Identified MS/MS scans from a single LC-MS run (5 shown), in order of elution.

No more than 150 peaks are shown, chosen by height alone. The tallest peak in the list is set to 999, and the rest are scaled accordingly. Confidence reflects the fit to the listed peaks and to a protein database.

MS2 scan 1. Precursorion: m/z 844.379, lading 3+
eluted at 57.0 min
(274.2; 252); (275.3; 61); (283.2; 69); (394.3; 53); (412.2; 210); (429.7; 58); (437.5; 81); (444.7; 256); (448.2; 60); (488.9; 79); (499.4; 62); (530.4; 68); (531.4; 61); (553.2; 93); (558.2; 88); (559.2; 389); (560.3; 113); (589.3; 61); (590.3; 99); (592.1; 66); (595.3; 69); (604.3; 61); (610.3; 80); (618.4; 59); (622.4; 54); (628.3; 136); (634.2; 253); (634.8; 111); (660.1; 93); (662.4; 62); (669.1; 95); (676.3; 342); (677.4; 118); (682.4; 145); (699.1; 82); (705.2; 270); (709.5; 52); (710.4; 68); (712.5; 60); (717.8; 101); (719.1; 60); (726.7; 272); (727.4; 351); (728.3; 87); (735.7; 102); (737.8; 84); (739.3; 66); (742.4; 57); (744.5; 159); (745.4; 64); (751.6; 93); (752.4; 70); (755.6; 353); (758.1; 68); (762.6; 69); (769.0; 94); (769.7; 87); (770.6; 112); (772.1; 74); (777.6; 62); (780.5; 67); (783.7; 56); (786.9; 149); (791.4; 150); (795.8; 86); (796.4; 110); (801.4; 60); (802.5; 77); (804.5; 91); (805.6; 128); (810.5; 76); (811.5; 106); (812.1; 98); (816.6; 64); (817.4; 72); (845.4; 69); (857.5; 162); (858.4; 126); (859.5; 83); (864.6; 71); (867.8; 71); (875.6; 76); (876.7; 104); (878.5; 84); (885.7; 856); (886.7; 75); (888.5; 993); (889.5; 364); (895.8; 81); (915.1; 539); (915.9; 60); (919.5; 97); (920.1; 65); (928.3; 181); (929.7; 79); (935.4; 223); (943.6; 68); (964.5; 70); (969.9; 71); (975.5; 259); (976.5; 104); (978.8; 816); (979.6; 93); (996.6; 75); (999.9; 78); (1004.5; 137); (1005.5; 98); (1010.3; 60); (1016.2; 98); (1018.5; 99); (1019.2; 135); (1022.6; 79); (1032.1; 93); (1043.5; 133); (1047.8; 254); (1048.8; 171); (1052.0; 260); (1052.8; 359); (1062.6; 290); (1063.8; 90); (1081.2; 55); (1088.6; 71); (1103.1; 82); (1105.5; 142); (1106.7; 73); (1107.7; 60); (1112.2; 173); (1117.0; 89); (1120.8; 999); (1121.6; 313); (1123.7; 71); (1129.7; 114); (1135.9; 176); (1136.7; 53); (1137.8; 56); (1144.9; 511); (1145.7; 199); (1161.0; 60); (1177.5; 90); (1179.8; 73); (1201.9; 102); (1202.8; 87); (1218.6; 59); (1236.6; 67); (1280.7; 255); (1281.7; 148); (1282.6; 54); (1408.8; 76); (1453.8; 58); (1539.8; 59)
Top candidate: QDGQFSVLFTKCDSSPDSAEDVR
P(correct): 90%
Source protein: Alpha-2-HS-glycoprotein (AHSG, P12763) | Precursor neutral mass: 2530.115 Da
Matched peaks: {"274.2": "y2", "676.3": "y6", "791.4": "y7", "888.5": "y8", "975.5": "y9", "1062.6": "y10", "1177.5": "y11", "1280.7": "y12", "1408.8": "y13", "705.2": "y13^2+", "755.6": "y14^2+", "553.2": "y15^3+", "885.7": "y16^2+", "935.4": "y17^2+", "978.8": "y18^2+", "1052.0": "y19^2+", "1144.9": "y21^2+", "875.6": "b8", "1022.6": "b9", "1123.7": "b10", "735.7": "b13^2+", "1129.7": "b21^2+", "283.2": "b3-H2O", "412.2": "b4-NH3", "558.2": "b5-H2O", "559.2": "b5-NH3", "857.5": "b8-H2O", "1004.5": "b9-H2O", "1105.5": "b10-H2O", "669.1": "b12-H2O^2+", "1120.8": "b21-H2O^2+", "744.5": "b7-H2O or y20^3+", "560.3": "b5-NH3 iso1", "677.4": "y6 iso1", "889.5": "y8 iso1", "976.5": "y9 iso1", "1005.5": "b9-H2O iso1", "1063.8": "y10 iso1", "1106.7": "b10-H2O iso1", "1281.7": "y12 iso1"}

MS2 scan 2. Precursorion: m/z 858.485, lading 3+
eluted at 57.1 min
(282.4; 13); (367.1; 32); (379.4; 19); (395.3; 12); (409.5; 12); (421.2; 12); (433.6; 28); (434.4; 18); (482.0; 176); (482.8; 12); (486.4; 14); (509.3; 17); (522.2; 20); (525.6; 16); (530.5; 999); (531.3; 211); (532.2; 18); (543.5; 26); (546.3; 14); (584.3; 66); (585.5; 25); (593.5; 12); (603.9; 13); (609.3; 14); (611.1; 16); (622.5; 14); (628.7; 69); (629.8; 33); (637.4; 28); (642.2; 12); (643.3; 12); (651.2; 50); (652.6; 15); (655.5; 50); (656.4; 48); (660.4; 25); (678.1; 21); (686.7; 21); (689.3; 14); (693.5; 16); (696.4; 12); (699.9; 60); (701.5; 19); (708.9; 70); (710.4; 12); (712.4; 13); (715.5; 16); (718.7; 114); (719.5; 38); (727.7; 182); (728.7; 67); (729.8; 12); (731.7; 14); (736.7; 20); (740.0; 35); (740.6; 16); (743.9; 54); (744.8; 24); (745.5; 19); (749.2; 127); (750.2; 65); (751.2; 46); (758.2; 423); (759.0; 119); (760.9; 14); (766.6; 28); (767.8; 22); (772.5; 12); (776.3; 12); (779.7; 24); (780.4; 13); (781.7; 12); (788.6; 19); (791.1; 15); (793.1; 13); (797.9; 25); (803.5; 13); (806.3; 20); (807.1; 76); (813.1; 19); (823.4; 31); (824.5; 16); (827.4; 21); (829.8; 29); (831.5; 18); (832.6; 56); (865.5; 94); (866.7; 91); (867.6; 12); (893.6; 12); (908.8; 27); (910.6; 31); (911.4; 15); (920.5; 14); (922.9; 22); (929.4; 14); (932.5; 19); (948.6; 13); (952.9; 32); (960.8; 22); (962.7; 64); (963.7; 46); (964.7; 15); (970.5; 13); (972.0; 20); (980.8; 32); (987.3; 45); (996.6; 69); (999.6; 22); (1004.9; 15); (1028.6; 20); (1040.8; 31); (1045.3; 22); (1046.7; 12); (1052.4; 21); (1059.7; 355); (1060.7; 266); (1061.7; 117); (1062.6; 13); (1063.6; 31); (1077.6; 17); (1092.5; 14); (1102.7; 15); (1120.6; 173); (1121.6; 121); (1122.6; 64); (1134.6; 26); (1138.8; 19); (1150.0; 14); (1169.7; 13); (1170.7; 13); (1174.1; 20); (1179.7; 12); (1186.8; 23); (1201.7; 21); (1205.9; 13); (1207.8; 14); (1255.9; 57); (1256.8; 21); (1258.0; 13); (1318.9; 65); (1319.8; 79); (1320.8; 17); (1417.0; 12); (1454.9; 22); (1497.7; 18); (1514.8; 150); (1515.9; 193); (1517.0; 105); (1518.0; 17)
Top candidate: ARAPGTSAPTPLPTPVPPPLAPAQLR
P(correct): 90%
Source protein: Zinc finger and BTB domain-containing protein 45 (ZBTB45, Q96K62) | Precursor neutral mass: 2572.433 Da
Matched peaks: {"584.3": "y5", "655.5": "y6", "865.5": "y8", "962.7": "y9", "482.0": "y9^2+", "1059.7": "y10", "530.5": "y10^2+", "1255.9": "y12", "727.7": "y14^2+", "832.6": "y16^2+", "910.6": "b10", "1120.6": "b12", "1514.8": "b16", "758.2": "b16^2+", "637.4": "y6-H2O", "718.7": "y14-H2O^2+", "749.2": "b16-H2O^2+", "585.5": "y5 iso1", "911.4": "b10 iso1", "963.7": "y9 iso1", "1060.7": "y10 iso1", "1121.6": "b12 iso1", "1256.8": "y12 iso1"}

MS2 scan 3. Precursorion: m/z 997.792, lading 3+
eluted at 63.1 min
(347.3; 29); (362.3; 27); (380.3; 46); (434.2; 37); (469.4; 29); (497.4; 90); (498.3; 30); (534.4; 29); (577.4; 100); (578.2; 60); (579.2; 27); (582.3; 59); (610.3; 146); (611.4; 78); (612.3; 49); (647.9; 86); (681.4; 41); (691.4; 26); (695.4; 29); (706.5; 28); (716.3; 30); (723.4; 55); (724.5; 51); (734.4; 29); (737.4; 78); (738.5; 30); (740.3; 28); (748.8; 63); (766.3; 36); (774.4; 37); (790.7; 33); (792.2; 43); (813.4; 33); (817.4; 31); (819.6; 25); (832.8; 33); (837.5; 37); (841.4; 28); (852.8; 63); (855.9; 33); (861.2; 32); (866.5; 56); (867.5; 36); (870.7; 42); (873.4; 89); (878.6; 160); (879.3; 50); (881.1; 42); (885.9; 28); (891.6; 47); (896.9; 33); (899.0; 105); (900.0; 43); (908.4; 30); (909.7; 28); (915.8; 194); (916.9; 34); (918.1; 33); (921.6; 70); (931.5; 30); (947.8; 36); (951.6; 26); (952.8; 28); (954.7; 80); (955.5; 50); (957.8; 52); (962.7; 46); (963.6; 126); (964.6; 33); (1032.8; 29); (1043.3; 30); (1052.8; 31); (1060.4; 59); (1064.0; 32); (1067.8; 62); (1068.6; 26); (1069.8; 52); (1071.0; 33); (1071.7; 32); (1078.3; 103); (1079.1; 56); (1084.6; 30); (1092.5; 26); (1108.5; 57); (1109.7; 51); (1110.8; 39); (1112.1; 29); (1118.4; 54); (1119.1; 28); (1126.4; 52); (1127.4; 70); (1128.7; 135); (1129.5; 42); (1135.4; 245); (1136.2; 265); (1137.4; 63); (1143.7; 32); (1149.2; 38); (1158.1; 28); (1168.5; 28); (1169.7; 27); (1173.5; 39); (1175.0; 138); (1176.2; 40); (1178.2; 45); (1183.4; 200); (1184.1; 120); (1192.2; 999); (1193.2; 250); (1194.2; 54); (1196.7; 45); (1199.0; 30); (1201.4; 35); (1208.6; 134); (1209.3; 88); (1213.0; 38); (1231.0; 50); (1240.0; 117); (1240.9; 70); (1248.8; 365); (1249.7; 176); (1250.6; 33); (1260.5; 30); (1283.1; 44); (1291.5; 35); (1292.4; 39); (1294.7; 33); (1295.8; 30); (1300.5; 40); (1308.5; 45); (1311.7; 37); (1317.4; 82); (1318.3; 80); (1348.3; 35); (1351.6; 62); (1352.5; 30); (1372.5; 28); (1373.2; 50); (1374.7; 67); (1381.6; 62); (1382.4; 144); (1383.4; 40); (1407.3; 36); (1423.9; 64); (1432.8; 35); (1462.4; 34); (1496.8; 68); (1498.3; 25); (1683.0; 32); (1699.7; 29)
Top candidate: MVEHILNTEENWNSWKNEGCPSFVK
P(correct): 90%
Source protein: THO complex subunit 1 (THOC1, Q96FV9) | Precursor neutral mass: 2990.354 Da
Matched peaks: {"577.4": "y5", "737.4": "y7", "866.5": "y8", "1294.7": "y11", "647.9": "y11^2+", "1078.3": "y18^2+", "1135.4": "y19^2+", "497.4": "b4", "610.3": "b5", "723.4": "b6", "837.5": "b7", "1196.7": "b10", "1496.8": "b12", "498.3": "b4 iso1", "611.4": "b5 iso1", "738.5": "y7 iso1", "867.5": "y8 iso1", "1295.8": "y11 iso1"}

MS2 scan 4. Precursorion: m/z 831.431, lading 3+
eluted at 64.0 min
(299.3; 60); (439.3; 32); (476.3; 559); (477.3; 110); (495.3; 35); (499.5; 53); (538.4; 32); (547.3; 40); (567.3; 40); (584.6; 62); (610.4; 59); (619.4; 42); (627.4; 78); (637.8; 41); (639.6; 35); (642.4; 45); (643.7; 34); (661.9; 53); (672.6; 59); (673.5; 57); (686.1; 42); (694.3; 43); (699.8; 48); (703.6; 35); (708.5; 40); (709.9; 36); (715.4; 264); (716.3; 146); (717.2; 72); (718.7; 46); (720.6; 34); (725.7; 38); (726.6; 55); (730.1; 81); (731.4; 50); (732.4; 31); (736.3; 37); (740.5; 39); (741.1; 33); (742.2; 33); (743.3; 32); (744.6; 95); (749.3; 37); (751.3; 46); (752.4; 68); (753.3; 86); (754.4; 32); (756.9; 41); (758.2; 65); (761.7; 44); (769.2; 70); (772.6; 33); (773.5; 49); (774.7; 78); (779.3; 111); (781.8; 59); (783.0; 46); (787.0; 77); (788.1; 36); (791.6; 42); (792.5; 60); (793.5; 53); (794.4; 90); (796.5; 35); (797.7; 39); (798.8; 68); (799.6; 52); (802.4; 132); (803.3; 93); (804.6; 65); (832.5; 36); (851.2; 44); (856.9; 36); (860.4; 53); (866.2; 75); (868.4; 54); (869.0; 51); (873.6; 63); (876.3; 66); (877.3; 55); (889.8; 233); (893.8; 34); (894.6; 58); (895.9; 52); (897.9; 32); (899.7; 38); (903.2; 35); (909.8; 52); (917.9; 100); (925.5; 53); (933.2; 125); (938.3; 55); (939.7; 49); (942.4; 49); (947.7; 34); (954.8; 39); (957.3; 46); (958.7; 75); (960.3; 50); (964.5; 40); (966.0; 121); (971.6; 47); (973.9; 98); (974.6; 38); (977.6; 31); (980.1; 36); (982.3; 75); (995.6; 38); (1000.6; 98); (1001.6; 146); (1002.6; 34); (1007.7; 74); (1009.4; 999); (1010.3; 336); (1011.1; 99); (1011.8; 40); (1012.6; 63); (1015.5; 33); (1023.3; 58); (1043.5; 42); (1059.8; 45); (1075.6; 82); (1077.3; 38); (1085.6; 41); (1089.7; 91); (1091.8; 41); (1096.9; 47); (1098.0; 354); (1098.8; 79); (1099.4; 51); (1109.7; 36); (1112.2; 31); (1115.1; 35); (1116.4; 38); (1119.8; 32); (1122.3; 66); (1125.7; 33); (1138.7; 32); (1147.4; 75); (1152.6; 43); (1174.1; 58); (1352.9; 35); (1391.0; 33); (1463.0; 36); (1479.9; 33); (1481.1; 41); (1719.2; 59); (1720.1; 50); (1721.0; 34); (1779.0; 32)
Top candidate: AQVPGSSPGLLSLSLNQQPAAPECK
P(correct): 90%
Source protein: THO complex subunit 6 (THOC6, Q86W42) | Precursor neutral mass: 2491.271 Da
Matched peaks: {"476.3": "y4", "547.3": "y5", "715.4": "y7", "971.6": "y9", "1085.6": "y10", "1098.0": "y22^2+", "627.4": "b7", "894.6": "b10", "1007.7": "b11", "889.8": "b18^2+", "973.9": "b20^2+", "1009.4": "b21^2+", "753.3": "a9", "477.3": "y4 iso1", "716.3": "y7 iso1"}

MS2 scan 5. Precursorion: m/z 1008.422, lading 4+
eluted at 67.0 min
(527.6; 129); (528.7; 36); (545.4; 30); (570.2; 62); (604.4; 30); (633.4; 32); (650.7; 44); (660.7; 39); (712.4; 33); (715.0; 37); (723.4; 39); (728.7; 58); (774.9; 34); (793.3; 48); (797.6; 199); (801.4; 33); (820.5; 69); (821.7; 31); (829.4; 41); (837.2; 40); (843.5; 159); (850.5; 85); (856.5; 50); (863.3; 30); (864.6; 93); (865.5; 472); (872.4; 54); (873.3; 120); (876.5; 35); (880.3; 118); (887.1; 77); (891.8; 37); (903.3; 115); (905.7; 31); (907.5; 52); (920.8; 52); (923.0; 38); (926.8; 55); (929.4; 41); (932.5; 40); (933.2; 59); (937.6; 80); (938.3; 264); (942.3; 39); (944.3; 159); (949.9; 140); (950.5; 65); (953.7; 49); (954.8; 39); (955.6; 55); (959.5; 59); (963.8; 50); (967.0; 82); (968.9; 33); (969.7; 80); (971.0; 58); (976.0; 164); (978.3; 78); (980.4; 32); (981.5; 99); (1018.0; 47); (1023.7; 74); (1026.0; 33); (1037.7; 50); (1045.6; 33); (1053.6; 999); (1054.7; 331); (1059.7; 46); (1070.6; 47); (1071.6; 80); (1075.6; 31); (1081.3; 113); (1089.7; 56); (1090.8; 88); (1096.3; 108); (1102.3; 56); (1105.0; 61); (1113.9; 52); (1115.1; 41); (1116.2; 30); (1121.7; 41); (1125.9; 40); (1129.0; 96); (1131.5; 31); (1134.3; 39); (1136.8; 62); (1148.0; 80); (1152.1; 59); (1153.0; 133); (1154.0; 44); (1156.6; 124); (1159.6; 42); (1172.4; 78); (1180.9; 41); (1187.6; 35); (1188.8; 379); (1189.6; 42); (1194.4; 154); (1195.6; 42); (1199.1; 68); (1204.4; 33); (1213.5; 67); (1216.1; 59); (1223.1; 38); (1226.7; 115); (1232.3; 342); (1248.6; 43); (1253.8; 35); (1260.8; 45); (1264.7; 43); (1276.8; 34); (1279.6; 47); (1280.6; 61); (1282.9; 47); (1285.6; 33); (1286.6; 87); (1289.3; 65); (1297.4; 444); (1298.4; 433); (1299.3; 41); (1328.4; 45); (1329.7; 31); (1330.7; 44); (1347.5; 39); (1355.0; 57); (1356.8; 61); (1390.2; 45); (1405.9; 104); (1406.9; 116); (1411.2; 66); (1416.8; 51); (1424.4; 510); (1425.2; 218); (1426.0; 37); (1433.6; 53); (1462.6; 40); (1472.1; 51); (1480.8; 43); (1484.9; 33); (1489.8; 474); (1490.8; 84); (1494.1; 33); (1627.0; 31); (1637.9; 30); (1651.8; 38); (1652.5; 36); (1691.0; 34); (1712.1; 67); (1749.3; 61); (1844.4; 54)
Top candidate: HTEDREEGMDVEEGEMGDEEAPTTCSIPIDYNLYR
P(correct): 90%
Source protein: THO complex subunit 1 (THOC1, Q96FV9) | Precursor neutral mass: 4029.659 Da
Matched peaks: {"843.5": "y6", "1053.6": "y8", "527.6": "y8^2+", "1253.8": "y10", "1356.8": "y11", "1153.0": "b20^2+", "1188.8": "b21^2+", "1489.8": "b27^2+", "1156.6": "b31^3+", "1194.4": "b32^3+", "1232.3": "b33^3+", "880.3": "b7-NH3", "1424.4": "b26-H2O^2+", "938.3": "b16^2+ or y7-H2O", "1054.7": "y8 iso1"}

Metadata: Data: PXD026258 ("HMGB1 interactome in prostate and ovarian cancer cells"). Species: Homo sapiens. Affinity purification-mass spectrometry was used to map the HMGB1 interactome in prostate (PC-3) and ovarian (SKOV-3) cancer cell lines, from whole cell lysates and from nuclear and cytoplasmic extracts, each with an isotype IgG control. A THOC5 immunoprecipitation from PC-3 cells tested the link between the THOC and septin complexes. Peptides were generated by digestion with trypsin. Instrument: LTQ Orbitrap Velos; fragmentation: CID. Fragments were measured at unit resolution, so match them within 0.5 m/z.